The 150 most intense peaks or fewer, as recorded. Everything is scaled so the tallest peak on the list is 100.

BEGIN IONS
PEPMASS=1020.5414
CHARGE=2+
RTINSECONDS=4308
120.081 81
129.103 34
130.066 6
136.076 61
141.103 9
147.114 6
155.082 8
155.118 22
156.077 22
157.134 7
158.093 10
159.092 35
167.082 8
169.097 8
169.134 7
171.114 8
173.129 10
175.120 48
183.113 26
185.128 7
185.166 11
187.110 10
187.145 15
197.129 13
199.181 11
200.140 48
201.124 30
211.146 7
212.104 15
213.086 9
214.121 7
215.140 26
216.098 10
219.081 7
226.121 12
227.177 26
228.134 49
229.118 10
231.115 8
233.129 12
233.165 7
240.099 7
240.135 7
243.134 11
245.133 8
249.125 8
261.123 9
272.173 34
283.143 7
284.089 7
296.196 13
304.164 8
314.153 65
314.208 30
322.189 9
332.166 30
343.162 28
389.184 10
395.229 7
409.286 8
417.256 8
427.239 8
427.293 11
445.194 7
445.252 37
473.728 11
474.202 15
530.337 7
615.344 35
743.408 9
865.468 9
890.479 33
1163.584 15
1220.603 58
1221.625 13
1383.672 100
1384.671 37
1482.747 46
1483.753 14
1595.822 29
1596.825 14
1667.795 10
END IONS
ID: MSLLLVYGSWFQPTIER (0.99)
PTMs: none
Molecular formula: C96H146N22O25S
Theoretical neutral mass: 2039.0550 Da
Error: +6.5 ppm
Backbone bonds with an ion: 12 of 16
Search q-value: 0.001
Species: Homo sapiens
Neutral mass: 2039.068 Da
Order not shown by the fragments: M1-S2, S9-W10, P13-I15
Marked peaks:
175.12  y1
304.16  y2
615.34  y5
743.41  y6
890.48  y7
1163.58  y9
1220.60  y10
1383.67  y11
1482.75  y12
1595.82  y13
219.08  b2
332.17  b3
445.25  b4
158.09  y1-17
314.15  b3-18
427.24  b4-18
417.26  a4
173.13  internal SL-28
183.11  internal SL-18
187.15  internal TI-28
197.13  internal TI-18
199.18  internal LL-28
201.12  internal SL
215.14  internal TI
226.12  internal QP
227.18  internal LL
243.13  internal IE
296.20  internal SLL-18
314.21  internal SLL
427.29  internal SLLL
120.08  immonium F
136.08  immonium Y
159.09  immonium W
1384.67  y11 M+1
1483.75  y12 M+1
1596.83  y13 M+1

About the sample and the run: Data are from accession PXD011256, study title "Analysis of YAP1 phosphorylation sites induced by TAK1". This sample is of Homo sapiens origin. The sample: strain: HEK293T; material: cells; genotype: Flag-YAP with HA-TAK1 overexpression; extract: anti-Flag immunoprecipitate (YAP). Enzyme: trypsin. The mass spectrometer used was LTQ Orbitrap Elite, with HCD as the fragmentation method.